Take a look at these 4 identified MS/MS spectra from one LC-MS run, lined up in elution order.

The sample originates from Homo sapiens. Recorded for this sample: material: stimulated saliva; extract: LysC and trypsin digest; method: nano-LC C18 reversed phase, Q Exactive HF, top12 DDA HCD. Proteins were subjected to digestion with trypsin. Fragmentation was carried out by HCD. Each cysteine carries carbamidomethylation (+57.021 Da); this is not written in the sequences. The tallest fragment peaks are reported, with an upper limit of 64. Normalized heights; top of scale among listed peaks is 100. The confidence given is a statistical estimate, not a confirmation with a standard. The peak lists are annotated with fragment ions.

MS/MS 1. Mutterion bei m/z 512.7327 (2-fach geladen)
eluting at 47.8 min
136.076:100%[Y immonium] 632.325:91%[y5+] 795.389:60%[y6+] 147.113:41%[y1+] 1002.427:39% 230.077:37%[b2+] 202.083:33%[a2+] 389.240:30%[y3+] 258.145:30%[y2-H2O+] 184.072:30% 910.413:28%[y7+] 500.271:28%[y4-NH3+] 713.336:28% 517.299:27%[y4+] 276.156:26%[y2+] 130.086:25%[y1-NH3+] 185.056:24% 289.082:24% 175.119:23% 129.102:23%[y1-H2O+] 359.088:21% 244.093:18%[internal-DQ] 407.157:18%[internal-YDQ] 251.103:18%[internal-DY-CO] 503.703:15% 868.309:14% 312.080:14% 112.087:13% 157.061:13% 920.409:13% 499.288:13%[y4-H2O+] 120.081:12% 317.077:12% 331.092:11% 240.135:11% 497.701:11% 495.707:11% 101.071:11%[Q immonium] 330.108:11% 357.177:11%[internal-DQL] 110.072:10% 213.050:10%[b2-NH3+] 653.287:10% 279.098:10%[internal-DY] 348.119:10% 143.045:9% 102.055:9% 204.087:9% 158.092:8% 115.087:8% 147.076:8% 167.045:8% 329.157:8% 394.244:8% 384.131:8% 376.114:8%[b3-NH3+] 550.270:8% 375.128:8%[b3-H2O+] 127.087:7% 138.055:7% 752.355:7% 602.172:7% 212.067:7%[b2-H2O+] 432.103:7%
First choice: NDYDQLQ(+0.98)K
Confidence in the match: high
Elemental formula: C43H65N11O18
Backbone bonds with an ion: 7 of 7
Residues whose order the peaks leave open: none

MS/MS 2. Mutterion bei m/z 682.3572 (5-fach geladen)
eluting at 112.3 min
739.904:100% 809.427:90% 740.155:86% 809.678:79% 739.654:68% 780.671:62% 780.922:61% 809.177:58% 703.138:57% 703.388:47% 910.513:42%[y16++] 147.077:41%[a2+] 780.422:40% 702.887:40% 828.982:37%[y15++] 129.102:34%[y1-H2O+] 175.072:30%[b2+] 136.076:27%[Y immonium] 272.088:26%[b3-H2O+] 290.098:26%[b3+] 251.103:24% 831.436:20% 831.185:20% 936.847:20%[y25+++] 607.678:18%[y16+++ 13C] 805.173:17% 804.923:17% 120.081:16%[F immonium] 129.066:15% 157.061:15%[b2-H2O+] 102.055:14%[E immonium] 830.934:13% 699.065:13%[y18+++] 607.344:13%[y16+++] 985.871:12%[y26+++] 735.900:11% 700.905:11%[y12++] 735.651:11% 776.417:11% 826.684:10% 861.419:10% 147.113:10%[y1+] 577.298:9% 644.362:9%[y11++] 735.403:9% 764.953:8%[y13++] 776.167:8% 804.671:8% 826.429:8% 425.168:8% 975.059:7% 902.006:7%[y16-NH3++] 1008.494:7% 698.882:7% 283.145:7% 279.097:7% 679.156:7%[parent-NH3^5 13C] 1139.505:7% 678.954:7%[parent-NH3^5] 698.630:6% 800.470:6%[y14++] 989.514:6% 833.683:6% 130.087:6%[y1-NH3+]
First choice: SSDYFGNGRVTEFKYGAKLGTVIRKWNGEK
Confidence in the match: fairly high
Elemental formula: C154H235N43O45
Backbone bonds with an ion: 12 of 29
Residues whose order the peaks leave open: G6-E12, F13-K14, G20-E29

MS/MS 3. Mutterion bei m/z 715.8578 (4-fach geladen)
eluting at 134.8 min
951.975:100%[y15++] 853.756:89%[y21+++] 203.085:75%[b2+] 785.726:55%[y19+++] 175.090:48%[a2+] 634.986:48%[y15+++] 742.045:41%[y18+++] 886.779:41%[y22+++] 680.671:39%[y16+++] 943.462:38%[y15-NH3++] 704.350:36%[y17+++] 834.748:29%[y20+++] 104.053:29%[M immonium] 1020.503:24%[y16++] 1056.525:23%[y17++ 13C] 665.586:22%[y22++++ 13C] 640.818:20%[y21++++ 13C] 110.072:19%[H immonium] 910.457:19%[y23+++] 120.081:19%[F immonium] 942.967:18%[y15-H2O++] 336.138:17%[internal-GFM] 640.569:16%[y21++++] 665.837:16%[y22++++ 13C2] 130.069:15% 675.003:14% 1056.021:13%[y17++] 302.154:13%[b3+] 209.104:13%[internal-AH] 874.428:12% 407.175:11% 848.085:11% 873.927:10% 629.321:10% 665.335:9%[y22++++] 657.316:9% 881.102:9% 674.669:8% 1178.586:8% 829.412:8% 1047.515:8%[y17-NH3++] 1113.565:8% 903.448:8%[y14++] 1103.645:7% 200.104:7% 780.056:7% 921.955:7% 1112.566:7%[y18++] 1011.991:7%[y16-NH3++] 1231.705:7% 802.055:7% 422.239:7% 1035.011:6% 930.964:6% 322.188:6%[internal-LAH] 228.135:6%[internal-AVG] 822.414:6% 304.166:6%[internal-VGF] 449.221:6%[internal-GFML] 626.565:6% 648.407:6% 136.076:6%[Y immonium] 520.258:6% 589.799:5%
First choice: MAVGFMLAHPYGFTRVMSSYRWPR
Confidence in the match: fairly high
Elemental formula: C132H194N36O30S3
Backbone bonds with an ion: 10 of 23
Residues whose order the peaks leave open: Y11-R24

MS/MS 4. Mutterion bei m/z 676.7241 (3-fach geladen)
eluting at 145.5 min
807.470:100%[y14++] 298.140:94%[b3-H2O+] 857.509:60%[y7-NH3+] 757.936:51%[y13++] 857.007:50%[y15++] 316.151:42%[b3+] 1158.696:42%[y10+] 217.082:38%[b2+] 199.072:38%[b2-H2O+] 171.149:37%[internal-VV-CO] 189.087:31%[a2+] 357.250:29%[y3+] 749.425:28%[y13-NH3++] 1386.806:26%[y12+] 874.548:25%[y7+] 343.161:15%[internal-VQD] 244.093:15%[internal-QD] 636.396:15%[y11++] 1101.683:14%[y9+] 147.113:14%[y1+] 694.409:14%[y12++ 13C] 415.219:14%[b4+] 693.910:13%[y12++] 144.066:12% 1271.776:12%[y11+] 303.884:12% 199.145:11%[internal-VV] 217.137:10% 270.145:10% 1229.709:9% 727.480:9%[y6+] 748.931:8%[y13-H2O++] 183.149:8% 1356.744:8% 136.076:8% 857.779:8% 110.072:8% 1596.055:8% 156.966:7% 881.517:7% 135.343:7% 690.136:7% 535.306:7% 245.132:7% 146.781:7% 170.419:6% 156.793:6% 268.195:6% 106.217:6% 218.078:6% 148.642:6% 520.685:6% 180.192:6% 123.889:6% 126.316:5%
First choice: DTVVVQDLGNIFTRLPLK
Confidence in the match: high
Elemental formula: C92H154N24O27
Backbone bonds with an ion: 12 of 17
Residues whose order the peaks leave open: D1-T2, N10-I11, T13-L15, P16-L17